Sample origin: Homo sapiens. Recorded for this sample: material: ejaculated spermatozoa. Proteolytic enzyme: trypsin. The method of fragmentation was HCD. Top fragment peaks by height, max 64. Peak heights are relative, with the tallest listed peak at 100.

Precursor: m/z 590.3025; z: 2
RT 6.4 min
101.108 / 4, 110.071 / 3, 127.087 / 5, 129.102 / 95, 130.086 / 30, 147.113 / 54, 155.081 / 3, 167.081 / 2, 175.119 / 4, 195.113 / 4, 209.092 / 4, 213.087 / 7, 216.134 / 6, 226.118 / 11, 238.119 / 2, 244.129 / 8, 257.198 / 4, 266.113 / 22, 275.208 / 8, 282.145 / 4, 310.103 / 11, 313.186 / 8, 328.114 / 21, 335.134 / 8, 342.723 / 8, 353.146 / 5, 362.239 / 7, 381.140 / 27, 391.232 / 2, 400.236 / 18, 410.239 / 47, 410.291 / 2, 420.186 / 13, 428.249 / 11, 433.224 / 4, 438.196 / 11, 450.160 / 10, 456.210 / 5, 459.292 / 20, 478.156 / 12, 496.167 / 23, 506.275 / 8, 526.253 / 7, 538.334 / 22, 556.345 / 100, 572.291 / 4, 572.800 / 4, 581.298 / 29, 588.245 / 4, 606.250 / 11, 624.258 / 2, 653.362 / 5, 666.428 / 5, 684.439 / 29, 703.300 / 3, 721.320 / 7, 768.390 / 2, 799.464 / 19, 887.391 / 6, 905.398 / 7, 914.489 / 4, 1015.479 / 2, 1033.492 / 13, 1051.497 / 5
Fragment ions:
101.108: imm. K
127.087: internal GP-CO
129.102: y1-H2O+
130.086: y1-NH3+
147.113: y1+
155.081: internal GP
195.113: internal PP
213.087: internal PD
216.134: internal SK
238.119: a3+
244.129: internal DK
257.198: y2-H2O+
266.113: b3+
275.208: y2+
282.145: internal PPS
313.186: internal PSK
328.114: internal PDD
342.723: y6++
353.146: a4+
362.239: y3+
381.140: b4+
391.232: y7-H2O++
400.236: y7++
410.239: internal KPPS
456.210: internal PDDK
459.292: y4+
478.156: b5-H2O+
496.167: b5+
506.275: y9++
538.334: y5-H2O+
556.345: y5+
581.298: prec-H2O++
606.250: b6-H2O+
624.258: b6+
666.428: y6-H2O+
684.439: y6+
703.300: b7-H2O+
721.320: b7+
799.464: y7+
887.391: b9-H2O+
905.398: b9+
914.489: y8+
1015.479: b10-H2O+
1033.492: b10+
Proposed peptides: {"(-17.03)-QGPDDKPPSKK": "99%"}
Mods: cyclisation to pyroglutamate on the N-terminus
Chemical formula: C51H82N14O18
Monoisotopic mass: 1178.5932 Da
Precursor error: -2.3 ppm
Bond coverage: 9 of 10
Protein: A-kinase anchor protein 3 (AKAP3, O75969)
Organism: Homo sapiens
Neutral mass: 1178.590 Da